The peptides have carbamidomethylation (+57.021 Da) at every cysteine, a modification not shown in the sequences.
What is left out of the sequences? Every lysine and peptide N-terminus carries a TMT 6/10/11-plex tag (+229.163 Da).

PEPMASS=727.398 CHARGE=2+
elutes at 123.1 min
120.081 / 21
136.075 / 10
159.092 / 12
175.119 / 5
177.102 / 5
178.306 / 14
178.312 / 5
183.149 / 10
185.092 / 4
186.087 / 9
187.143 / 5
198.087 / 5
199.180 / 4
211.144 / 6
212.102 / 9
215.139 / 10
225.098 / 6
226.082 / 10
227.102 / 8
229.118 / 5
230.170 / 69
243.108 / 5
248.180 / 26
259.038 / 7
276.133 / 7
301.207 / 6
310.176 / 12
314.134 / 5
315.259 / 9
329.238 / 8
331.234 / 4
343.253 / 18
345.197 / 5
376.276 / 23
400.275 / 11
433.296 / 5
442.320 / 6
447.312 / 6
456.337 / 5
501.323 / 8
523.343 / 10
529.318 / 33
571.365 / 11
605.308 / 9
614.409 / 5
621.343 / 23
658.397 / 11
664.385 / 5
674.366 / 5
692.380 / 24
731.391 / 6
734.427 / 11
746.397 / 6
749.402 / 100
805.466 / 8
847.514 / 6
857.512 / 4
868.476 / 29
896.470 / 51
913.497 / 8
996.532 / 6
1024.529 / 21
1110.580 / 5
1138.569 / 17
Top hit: LGEYGFQNAIL, 50% / LGEYGFQNALI, 50%
Measured neutral mass: 1452.781 Da
Fragment annotation for the leading candidate: b1 (343.253), b2 (400.275), b3 (529.318), b4 (692.380), b5 (749.402), b6 (896.470), b7 (1024.529), b8 (1138.569), b4-H2O (674.366), b5-H2O (731.391), a1 (315.259), a3 (501.323), a4 (664.385), a6 (868.476), a7 (996.532), a8 (1110.580), int NA (186.087), int QN (243.108), int FQ (276.133), F immonium (120.081), Y immonium (136.075), intact tag (230.170)

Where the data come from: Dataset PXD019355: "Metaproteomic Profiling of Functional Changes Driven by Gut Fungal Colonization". Source organism: Mus musculus. The sample: material: jejunal tissue. The peptides result from digestion with trypsin. Peptides were fragmented with HCD and the spectra were recorded on Orbitrap Fusion Lumos.